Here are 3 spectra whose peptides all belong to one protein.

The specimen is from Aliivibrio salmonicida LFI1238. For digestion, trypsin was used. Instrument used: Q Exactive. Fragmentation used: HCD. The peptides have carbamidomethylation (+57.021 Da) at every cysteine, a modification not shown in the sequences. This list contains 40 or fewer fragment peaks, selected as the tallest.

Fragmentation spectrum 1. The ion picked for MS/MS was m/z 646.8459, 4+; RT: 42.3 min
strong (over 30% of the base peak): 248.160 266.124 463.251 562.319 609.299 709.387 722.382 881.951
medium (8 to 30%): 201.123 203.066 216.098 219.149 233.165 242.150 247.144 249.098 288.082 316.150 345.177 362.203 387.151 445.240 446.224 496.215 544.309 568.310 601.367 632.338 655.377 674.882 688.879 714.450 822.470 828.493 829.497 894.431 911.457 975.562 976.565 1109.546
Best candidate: HQTELLGDKIQLVGDDLFVTNTK
Match probability: 99%
Could also be: nothing close
Assigned peaks:
* 201.123 = internal-VT
* 216.098 = internal-TN
* 219.149 = internal-FV-CO
* 242.150 = internal-IQ
* 247.144 = internal-FV
* 248.160 = y2
* 249.098 = b2-NH3
* 266.124 = b2
* 288.082 = internal-GDD
* 345.177 = y3-NH3
* 362.203 = y3
* 387.151 = internal-VGDD
* 445.240 = y4-H2O
* 446.224 = y4-NH3
* 463.251 = y4
* 496.215 = b4
* 544.309 = y5-H2O
* 562.319 = y5
* 568.310 = b10++
* 609.299 = b5
* 632.338 = b11++
* 688.879 = b12++
* 709.387 = y6
* 722.382 = b6
* 822.470 = y7
* 881.951 = b16++
* 894.431 = b8
* 1109.546 = y10
Likely also present: SDLFNINAGIVK, 2+, precursor 645.86. Ions: b2 203.066, b3 316.150, y6 601.367, y7 714.450, y8 828.493, y9 975.562

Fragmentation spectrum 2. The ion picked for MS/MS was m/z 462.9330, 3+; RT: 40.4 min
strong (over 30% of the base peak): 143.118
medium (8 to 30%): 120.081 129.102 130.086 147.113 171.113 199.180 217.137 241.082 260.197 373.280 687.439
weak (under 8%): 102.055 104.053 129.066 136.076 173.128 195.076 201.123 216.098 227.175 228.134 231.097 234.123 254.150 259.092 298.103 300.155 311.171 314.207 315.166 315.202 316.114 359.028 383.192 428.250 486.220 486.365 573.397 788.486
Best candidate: GIEEGITNSILIK
Match probability: 99%
Could also be: nothing close
Assigned peaks:
* 102.055 = Imm-E
* 129.102 = y1-H2O
* 130.086 = y1-NH3
* 143.118 = a2
* 147.113 = y1
* 171.113 = b2
* 173.128 = internal-SI-CO
* 199.180 = internal-IL-CO
* 201.123 = internal-SI
* 216.098 = internal-TN
* 227.175 = internal-IL
* 231.097 = internal-EE-CO
* 241.082 = internal-EE-H2O
* 259.092 = internal-EE
* 260.197 = y2
* 298.103 = internal-EEG-H2O
* 300.155 = b3
* 314.207 = internal-SIL
* 315.166 = internal-NSI
* 316.114 = internal-EEG
* 373.280 = y3
* 428.250 = internal-NSIL
* 486.220 = b5
* 486.365 = y4
* 573.397 = y5
* 687.439 = y6
* 788.486 = y7

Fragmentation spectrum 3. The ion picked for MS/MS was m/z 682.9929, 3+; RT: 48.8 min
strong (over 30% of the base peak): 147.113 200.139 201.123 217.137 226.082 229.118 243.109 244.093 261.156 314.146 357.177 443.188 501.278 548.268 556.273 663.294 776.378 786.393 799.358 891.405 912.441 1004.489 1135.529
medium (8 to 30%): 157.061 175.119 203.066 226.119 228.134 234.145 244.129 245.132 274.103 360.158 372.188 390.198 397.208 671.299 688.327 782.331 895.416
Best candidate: NQAEIDQIMIDLDGTENK
Match probability: 99%
Could also be: nothing close
Assigned peaks:
* 147.113 = y1
* 201.123 = internal-ID-CO
* 217.137 = internal-IM-CO
* 226.082 = b2-NH3
* 229.118 = internal-ID
* 243.109 = b2
* 244.093 = internal-DQ
* 244.129 = y2-NH3
* 245.132 = internal-IM
* 261.156 = y2
* 274.103 = internal-DGT
* 314.146 = b3
* 357.177 = internal-IDQ
* 360.158 = internal-MID
* 372.188 = y3-H2O
* 390.198 = y3
* 443.188 = b4
* 548.268 = y5
* 556.273 = b5
* 663.294 = y6
* 671.299 = b6
* 776.378 = y7
* 782.331 = b7-NH3
* 799.358 = b7
* 891.405 = y8
* 895.416 = b8-NH3
* 912.441 = b8
* 1004.489 = y9
* 1135.529 = y10

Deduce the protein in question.
Enolase (eno, B6EKL8).

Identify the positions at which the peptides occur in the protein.
NQAEIDQIMIDLDGTENK (86-103), HQTELLGDKIQLVGDDLFVTNTK (304-326), GIEEGITNSILIK (331-343).

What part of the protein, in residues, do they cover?
Coverage 12% (54/432 residues).